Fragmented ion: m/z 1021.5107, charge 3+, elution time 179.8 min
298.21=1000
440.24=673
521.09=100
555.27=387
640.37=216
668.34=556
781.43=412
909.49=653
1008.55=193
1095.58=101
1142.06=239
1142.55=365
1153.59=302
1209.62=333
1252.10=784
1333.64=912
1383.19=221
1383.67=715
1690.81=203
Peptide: IAIVYGYPERGDDGAIYNSVQLIDAHGR (0.90)
Calculated monoisotopic mass: 3061.5257 Da | Precursor mass error: -5.1 ppm | Bond coverage: 13 of 27 | Protein: 5-aminopentanamidase (davA, Q88QV2) | Observed mass: 3061.510 Da | Stretches of unproven order: I1-I3, G6-Y7, P8-I16, A25-R28
Interpreted peaks:
298.21=1000 b3
440.24=673 y4
521.09=100 ?
555.27=387 y5
640.37=216 ?
668.34=556 y6
781.43=412 y7
909.49=653 y8
1008.55=193 y9
1095.58=101 y10
1142.06=239 y21^2
1142.55=365 ?
1153.59=302 ?
1209.62=333 y11
1252.10=784 y23^2
1333.64=912 y24^2
1383.19=221 y25^2
1383.67=715 ?
1690.81=203 b16

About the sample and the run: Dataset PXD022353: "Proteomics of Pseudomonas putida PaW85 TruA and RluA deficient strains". The sample was prepared from Pseudomonas putida KT2440. Recorded for this sample: strain: PaW85 (KT2440 isogenic); material: whole cells; genotype: wild type; medium: M9 glucose + casamino acids; time: mid-log phase. Proteolytic enzyme: trypsin. Which instrument? LTQ Orbitrap XL.